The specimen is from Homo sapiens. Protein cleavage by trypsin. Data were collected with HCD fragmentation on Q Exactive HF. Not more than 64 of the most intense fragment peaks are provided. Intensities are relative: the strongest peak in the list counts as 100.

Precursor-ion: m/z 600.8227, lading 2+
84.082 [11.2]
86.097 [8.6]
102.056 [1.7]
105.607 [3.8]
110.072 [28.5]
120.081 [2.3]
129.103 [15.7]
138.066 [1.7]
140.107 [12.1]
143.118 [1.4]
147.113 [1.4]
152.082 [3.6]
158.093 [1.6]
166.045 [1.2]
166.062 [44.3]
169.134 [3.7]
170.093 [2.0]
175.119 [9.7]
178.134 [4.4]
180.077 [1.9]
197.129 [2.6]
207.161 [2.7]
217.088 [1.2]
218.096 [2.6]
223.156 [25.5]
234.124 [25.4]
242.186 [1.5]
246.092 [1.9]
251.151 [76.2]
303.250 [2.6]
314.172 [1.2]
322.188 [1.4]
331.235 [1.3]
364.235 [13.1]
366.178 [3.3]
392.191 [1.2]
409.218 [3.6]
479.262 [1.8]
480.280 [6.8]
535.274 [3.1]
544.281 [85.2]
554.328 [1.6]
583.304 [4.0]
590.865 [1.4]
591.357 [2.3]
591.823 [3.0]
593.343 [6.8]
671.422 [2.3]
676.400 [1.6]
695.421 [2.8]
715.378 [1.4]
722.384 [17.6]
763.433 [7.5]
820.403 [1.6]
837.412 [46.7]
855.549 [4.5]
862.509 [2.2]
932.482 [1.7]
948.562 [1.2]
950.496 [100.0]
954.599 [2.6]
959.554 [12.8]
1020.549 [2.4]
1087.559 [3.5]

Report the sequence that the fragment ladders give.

The uncharged mass of the precursor at m/z 600.8227 (2+) is 1199.631 Da.

y ladder (C-terminus first), start = water + proton (19.018):
y1 175.119: +156.101 = R
y2 322.188: +147.069 = F
y3 409.218: +87.030 = S
y 593.343: +184.125 = possibly A + L/I
y 722.384: +129.041 = E
y 837.412: +115.028 = D
y 950.496: +113.084 = L/I
y 1087.559: +137.063 = H
Step from the last y ion to MH+: 113.08 = L/I

The b-ion series, read from the N-terminus, with a start of 1.007 (one proton):
b2 251.151: +250.144 = possibly H + L/I
b3 364.235: +113.084 = L/I
b4 479.262: +115.027 = D

Reading, N- to C-terminus: LHLDE<gap 184.125>SFR (unresolved stretches are given as masses). I and L are not distinguished.

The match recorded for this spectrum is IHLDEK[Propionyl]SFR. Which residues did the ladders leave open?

184.125: K[Propionyl], 184.121 by calculation
Calculated mass 1199.630 Da; observed 1199.631 Da.

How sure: fairly high
Interpreted peaks: 86.097 imm(L/I) | 102.056 imm(E) | 110.072 imm(H) | 120.081 imm(F) | 158.093 y1-NH3 | 175.119 y1 | 223.156 a2 | 251.151 b2 | 314.172 int EK[Propionyl] | 322.188 y2 | 364.235 b3 | 366.178 int HLD | 392.191 y3-NH3 | 409.218 y3 | 479.262 b4 | 535.274 y8-H2O^2 | 544.281 y8^2 | 591.823 parent-H2O^2 | 593.343 y4 | 722.384 y5 | 837.412 y6 | 932.482 y7-H2O | 950.496 y7 | 1087.559 y8